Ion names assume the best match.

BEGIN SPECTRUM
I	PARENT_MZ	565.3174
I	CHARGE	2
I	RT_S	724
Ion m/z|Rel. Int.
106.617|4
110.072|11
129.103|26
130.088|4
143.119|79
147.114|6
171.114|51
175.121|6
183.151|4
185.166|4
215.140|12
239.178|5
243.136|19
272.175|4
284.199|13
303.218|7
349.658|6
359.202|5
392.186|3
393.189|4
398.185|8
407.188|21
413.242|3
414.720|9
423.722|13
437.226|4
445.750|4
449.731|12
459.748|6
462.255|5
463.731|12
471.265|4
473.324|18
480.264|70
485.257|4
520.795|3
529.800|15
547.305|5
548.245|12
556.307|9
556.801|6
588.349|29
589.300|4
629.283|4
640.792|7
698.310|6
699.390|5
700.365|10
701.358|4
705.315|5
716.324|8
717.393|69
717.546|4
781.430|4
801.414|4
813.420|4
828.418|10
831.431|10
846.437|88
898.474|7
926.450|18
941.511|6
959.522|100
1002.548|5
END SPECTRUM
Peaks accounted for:
m/z 129.10: y1-H2O
m/z 130.09: y1-NH3
m/z 143.12: a2
m/z 147.11: y1
m/z 171.11: b2
m/z 215.14: LE-CO internal
m/z 243.14: LE internal
m/z 284.20: b3
m/z 303.22: y2
m/z 359.20: y6++
m/z 413.24: b4
m/z 414.72: y7-H2O++
m/z 423.72: y7++
m/z 473.32: y4
m/z 480.26: y8++
m/z 520.80: y9-H2O++
m/z 529.80: y9++
m/z 556.31: precursor-H2O++
m/z 556.80: precursor-NH3++
m/z 588.35: y5
m/z 700.37: y6-NH3
m/z 717.39: y6
m/z 828.42: y7-H2O
m/z 846.44: y7
m/z 941.51: y8-H2O
m/z 959.52: y8
Peptide: AVLEEDAVRK
Confidence in the match: confident
Close rivals: none
Calculated mass: 1128.6139 Da; Bond coverage: 8 of 9; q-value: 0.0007; Protein: 4-hydroxy-3-methylbut-2-enyl diphosphate reductase (ispH, A0A1M6HHQ0); Order not shown by the fragments: A7-V8

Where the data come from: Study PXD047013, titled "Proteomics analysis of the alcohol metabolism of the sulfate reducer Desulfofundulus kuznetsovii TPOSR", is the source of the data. This sample is of Desulfofundulus sp. TPOSR origin. Recorded for this sample: strain: TPOSR (DSM 110707); genome: GCF_011393055.1; material: cells; treatment: methanol (20 mM) as electron donor; time: mid-exponential phase. Proteins were proteolysed with trypsin. The peptide ions were fragmented by HCD; the mass spectrometer was Orbitrap Exploris 480.